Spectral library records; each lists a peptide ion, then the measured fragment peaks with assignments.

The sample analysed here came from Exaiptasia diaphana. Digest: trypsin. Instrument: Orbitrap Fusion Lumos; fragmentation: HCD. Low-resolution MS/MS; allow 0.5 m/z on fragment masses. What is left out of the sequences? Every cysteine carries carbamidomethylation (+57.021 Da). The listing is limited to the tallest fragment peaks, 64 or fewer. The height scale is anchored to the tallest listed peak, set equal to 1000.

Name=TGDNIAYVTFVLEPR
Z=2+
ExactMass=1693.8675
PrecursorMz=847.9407
120.1 = 93 imm F
129.1 = 104
136.1 = 87 imm Y
159.1 = 154 b2
171.2 = 63
175.1 = 78 y1
183.2 = 61
185.1 = 59
187.2 = 59
199.2 = 58
200.2 = 70
201.1 = 58
215.2 = 85
228.2 = 76
230.1 = 134
243.2 = 61
244.2 = 92
272.2 = 392 y2
274.1 = 95 b3
287.1 = 74
297.2 = 61
329.2 = 65
343.2 = 114
360.2 = 70 a4
370.2 = 61 b4-H2O
371.2 = 93 b4-NH3
372.2 = 65
388.2 = 201 b4
389.1 = 73 b4 iso1
401.3 = 92 y3
411.1 = 68
455.3 = 58
456.2 = 159
473.3 = 197 a5
474.3 = 62
483.3 = 59 b5-H2O
484.3 = 130 b5-NH3
501.3 = 175 b5
502.3 = 61 b5 iso1
514.4 = 146 y4
527.4 = 63
537.3 = 83
544.3 = 59 a6
554.3 = 77 b6-H2O
555.3 = 142 b6-NH3
572.3 = 78 b6
613.4 = 92 y5
717.3 = 62 b7-H2O
718.3 = 61
735.3 = 61 b7
760.4 = 160 y6
761.4 = 59 y6 iso1
861.6 = 451 y7
862.5 = 183 y7 iso1
960.6 = 453 y8
961.6 = 173 y8 iso1
1026.7 = 133
1027.6 = 97
1123.6 = 663 y9
1124.6 = 319 y9 iso1
1194.7 = 1000 y10
1195.7 = 498 y10 iso1
1204.7 = 70
1307.8 = 74 y11
$$$$
How sure: 99%